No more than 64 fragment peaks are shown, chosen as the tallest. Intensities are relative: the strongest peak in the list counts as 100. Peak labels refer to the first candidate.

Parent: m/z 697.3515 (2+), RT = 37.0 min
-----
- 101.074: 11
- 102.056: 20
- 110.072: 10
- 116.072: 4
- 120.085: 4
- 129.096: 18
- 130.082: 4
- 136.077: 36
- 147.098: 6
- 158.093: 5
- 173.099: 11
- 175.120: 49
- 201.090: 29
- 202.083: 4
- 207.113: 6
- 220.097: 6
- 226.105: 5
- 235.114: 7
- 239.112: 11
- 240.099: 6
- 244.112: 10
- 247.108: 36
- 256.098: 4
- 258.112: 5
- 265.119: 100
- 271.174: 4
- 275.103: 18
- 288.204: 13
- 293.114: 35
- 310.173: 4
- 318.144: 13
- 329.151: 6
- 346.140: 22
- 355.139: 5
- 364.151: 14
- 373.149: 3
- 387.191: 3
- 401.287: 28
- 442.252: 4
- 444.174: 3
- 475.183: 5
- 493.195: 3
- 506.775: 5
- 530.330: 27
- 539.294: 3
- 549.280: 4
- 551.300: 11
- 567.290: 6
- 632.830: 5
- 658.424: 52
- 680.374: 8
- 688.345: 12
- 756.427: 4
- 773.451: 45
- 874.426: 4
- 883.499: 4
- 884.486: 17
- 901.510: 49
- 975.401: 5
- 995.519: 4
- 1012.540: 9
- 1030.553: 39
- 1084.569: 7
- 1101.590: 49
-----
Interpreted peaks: y(1) (175.120) | y(2) (288.204) | y(3) (401.287) | y(4) (530.330) | y(5) (658.424) | y(6) (773.451) | y(7) (901.510) | y(8) (1030.553) | y(9) (1101.590) | y(9)^2 (551.300) | y(10)^2 (632.830) | b(2) (293.114) | b(3) (364.151) | b(4) (493.195) | y(1)-17 (158.093) | y(2)-17 (271.174) | y(6)-17 (756.427) | y(7)-18 (883.499) | y(7)-17 (884.486) | y(7)-18^2 (442.252) | y(8)-18 (1012.540) | y(8)-18^2 (506.775) | y(9)-17 (1084.569) | b(2)-18 (275.103) | b(3)-18 (346.140) | b(4)-18 (475.183) | b(8)-18 (975.401) | a(1) (102.056) | a(2) (265.119) | p-18^2 (688.345) | internal AEQD (444.174) | immonium Y (136.077)
Putative peptide: EYAEQDKELIR (almost certain)
Molecular formula: C60H96N16O22
Bond coverage: 10 of 10
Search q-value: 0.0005
Neutral mass: 1392.688 Da
Order taken from the database: none

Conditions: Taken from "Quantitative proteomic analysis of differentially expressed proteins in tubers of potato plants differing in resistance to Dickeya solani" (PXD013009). Source organism: Solanum tuberosum. The sample: material: tuber tissue. The proteins underwent trypsin digestion. Acquired on Q Exactive.